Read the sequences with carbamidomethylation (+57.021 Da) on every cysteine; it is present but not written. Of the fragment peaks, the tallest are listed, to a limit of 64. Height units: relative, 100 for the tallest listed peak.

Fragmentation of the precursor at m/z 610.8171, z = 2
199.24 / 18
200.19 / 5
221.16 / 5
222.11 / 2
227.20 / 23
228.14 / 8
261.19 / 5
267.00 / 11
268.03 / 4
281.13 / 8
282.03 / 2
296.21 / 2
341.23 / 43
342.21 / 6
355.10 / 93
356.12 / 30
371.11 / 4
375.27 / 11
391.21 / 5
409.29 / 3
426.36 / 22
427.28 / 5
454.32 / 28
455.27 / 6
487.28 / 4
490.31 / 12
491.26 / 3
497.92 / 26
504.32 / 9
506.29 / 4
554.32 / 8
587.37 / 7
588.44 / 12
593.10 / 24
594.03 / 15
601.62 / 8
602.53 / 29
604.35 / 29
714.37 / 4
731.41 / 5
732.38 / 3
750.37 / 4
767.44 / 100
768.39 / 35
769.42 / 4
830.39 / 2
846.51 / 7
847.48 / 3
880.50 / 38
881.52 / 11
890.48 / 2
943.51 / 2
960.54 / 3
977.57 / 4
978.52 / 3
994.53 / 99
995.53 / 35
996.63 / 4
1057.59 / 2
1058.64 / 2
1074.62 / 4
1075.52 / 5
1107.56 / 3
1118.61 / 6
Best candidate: LLNLYNDNNK
Confidence in the match: 0.99
Lower-ranked matches: nothing close
Modifications: none; Elemental formula: C53H85N15O18; Theoretical neutral mass: 1219.6197 Da; Matched intensity: 65%; Backbone bonds with an ion: 9 of 9; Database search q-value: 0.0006; From protein: SWI/SNF chromatin-remodeling complex subunit SWI1 (SWI1, P09547); Observed mass: 1219.620 Da; Order taken from the database: none
Explained peaks: y6 767.44, y8 994.53, b3 341.23, y7 880.50, y8 iso1 995.53, y6 iso1 768.39, y5 604.35, b4 454.32, y8²⁺ 497.92, b2 227.20, a4 426.36, a2 199.24, y4 490.31, y3 375.27, y7 iso1 881.52, y9²⁺ 554.32, y5-NH3 587.37, b7 846.51, b4 iso1 455.27, b6 731.41, y2 261.19, y8-NH3 977.57, y6-NH3 750.37, b6-NH3 714.37, b9 1074.62, y9 1107.56, y4 iso1 491.26, y8-NH3 iso1 978.52, b8 960.54, b7 iso1 847.48, b6 iso1 732.38, b8-NH3 943.51, b9-NH3 1057.59

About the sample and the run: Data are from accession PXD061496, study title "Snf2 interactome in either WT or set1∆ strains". Sampled organism(s): Saccharomyces cerevisiae. Conditions of this sample: material: Snf2-GFP affinity purification; extract: GFP nanobody pull-down, in-gel trypsin digest. Protease: trypsin. Mass spectrometer: Orbitrap Fusion. Low-resolution MS/MS; allow 0.5 m/z on fragment masses.